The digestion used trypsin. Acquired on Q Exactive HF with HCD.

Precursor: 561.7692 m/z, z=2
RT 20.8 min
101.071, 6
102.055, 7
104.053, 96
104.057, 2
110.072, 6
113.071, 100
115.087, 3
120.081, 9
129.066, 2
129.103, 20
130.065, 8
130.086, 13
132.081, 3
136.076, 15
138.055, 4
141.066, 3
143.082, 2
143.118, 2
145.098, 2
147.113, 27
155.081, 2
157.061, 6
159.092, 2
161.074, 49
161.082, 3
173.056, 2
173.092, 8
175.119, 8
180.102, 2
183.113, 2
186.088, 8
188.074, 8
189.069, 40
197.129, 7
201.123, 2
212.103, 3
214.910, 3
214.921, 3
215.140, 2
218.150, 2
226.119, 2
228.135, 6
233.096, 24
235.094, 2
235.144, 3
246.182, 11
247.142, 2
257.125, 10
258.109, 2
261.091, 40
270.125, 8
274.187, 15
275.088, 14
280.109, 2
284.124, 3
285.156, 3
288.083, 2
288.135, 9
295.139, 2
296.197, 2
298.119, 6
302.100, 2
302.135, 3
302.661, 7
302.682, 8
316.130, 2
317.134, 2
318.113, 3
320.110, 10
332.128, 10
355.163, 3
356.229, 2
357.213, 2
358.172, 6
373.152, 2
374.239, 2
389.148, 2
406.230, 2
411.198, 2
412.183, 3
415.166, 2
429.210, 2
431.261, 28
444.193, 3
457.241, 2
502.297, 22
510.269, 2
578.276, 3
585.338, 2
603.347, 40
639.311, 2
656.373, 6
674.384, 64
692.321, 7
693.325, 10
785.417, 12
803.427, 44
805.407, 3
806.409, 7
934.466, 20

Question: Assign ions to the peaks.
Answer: 147.113: y1, 246.182: y2, 374.239: y3, 431.261: y4, 502.297: y5, 603.347: y6, 674.384: y7, 803.427: y8, 934.466: y9, 189.069: b2, 320.110: b3, 129.103: y1-H2O, 130.086: y1-NH3, 356.229: y3-H2O, 357.213: y3-NH3, 585.338: y6-H2O, 656.373: y7-H2O, 785.417: y8-H2O, 302.100: b3-H2O, 161.074: a2, 129.066: int(AG), 145.098: int(AT-CO), 155.081: int(AT-H2O), 173.092: int(AT), 186.088: int(GQ), 228.135: int(QV), 233.096: int(ME-CO), 257.125: int(AGQ), 261.091: int(ME), 284.124: int(EAT-H2O), 285.156: int(GQV), 302.135: int(EAT), 332.128: int(MEA), 358.172: int(TAGQ), 101.071: Imm-Q, 102.055: Imm-E, 104.053: Imm-M

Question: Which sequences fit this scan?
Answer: GMMEATAGQVK (confidence 99%)

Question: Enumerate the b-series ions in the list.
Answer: b2 and b3.

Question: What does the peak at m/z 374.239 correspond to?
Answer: The signal at m/z 374.239 corresponds to y3, namely the last 3 residues (QVK), charge 1+.

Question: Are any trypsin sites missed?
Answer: It has none.